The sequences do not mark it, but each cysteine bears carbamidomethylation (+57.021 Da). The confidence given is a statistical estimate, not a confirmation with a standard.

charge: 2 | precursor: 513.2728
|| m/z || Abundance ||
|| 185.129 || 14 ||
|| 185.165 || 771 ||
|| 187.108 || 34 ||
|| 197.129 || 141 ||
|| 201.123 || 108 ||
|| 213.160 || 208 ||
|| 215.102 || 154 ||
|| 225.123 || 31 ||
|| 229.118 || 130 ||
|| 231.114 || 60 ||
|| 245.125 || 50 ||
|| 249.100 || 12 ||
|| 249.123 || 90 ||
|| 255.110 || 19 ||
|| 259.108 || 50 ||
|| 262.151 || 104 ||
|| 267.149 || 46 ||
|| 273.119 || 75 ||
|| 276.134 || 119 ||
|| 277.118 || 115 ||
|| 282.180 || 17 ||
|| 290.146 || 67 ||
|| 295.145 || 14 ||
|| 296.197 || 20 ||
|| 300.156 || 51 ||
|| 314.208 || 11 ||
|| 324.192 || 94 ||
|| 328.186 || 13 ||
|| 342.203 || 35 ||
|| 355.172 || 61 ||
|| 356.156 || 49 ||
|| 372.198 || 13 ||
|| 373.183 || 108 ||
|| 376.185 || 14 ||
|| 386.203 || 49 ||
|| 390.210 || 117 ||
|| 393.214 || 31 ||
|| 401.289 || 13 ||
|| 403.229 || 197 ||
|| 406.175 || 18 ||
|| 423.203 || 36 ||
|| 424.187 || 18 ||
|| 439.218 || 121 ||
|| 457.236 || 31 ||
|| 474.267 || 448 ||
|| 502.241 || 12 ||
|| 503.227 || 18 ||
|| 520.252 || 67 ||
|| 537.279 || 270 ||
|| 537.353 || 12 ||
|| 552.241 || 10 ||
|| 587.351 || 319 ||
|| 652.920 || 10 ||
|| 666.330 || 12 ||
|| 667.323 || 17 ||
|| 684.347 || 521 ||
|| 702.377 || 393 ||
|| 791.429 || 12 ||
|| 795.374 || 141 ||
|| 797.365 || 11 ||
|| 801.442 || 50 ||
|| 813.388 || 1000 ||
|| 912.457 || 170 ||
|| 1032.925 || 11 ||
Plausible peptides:
- LVEFFQSR: high
Formula: C48H72N12O13
Precursor mass error: -3.1 ppm
Intensity explained: 64%
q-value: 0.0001
From protein: Cyclic nucleotide-binding domain-containing protein (LMXM_13_0160, E9AP50)
Protein positions: 27-34
Protein's organism: Leishmania mexicana
Order not fixed by the main ion series: S7-R8
Explained peaks: 262.15 (y2), 390.21 (y3), 537.28 (y4), 684.35 (y5), 813.39 (y6), 912.46 (y7), 213.16 (b2), 342.20 (b3), 245.13 (y2-NH3), 372.20 (y3-H2O), 373.18 (y3-NH3), 520.25 (y4-NH3), 666.33 (y5-H2O), 667.32 (y5-NH3), 795.37 (y6-H2O), 324.19 (b3-H2O), 185.17 (a2), 314.21 (a3), 201.12 (internal-VE-CO), 229.12 (internal-VE), 249.12 (internal-EF-CO), 259.11 (internal-EF-H2O), 267.15 (internal-FF-CO), 276.13 (internal-FQ), 277.12 (internal-EF), 295.15 (internal-FF), 376.19 (internal-VEF), 406.18 (internal-EFF-H2O), 423.20 (internal-FFQ), 424.19 (internal-EFF)

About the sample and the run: The sample originates from Leishmania mexicana MHOM/GT/2001/U1103. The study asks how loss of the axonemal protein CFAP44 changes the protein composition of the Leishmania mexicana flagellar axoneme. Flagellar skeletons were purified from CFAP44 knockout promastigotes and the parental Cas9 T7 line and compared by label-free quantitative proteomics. Sample conditions: strain: MHOM/GT/2001/U1103 Cas9 T7; material: flagellar skeletons (axonemes) of promastigotes; genotype: parental (Cas9 T7); extract: detergent- and salt-insoluble flagellar skeleton fraction. Protein cleavage by trypsin. Note that the data were acquired on Q Exactive with HCD fragmentation.